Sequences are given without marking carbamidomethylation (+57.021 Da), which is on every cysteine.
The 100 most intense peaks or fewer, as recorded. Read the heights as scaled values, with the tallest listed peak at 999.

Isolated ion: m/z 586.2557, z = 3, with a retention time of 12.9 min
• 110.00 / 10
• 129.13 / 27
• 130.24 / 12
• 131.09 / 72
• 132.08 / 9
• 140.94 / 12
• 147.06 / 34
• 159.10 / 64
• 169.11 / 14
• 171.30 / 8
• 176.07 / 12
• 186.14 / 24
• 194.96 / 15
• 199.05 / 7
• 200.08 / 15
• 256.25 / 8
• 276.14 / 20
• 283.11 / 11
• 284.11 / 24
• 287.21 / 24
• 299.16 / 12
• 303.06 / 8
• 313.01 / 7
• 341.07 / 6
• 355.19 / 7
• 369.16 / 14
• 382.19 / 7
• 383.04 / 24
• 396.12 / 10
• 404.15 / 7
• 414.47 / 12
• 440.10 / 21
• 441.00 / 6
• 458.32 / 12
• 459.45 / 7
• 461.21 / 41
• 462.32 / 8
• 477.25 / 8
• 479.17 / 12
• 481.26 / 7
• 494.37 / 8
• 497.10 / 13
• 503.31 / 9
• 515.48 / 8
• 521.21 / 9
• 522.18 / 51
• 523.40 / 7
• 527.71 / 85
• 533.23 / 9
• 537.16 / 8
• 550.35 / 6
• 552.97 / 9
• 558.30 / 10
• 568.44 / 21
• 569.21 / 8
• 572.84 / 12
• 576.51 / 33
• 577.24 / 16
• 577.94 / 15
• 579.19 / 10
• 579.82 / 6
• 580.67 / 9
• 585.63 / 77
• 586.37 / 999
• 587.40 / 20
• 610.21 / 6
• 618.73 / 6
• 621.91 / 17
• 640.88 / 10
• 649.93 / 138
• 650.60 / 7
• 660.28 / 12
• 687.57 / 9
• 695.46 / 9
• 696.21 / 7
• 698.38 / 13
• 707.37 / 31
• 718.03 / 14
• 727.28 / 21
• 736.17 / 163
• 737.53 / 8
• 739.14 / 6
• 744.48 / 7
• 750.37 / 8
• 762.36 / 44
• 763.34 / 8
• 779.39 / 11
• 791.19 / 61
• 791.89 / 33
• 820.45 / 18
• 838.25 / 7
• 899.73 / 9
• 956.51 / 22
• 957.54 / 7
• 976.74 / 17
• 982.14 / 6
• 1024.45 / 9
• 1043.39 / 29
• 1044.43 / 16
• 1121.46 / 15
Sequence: SAQGDGPTSGHWDGGAEK
Estimated confidence: near certain
Mods: none | Chemical formula: C72H105N23O29 | Calculated monoisotopic mass: 1755.7449 Da | Cleavages seen: 12 of 17 | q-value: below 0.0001 | Protein's organism: Homo sapiens | Measured neutral mass: 1755.745 Da
Fragment assignments: y1 = 147.06 | y2 = 276.14 | y4 = 404.15 | y5 = 461.21 | y6 = 576.51 | y7 = 762.36 | y9 = 956.51 | y10 = 1043.39 | y10^2 = 522.18 | y11^2 = 572.84 | y13^2 = 649.93 | y14^2 = 707.37 | y15^2 = 736.17 | b3 = 287.21 | y1-H2O = 129.13 | y6-H2O = 558.30 | a2 = 131.09 | Imm-H = 110.00 | y5 isotope = 462.32 | y7 isotope = 763.34 | y9 isotope = 957.54 | y10 isotope = 1044.43

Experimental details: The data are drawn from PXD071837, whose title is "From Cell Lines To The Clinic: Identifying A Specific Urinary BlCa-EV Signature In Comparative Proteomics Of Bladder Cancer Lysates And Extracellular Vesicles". The analysed material came from Homo sapiens. Proteolysis was carried out with trypsin. Instrument: Orbitrap Eclipse (fragmentation by HCD). MS2 resolution: low (0.5 m/z tolerance).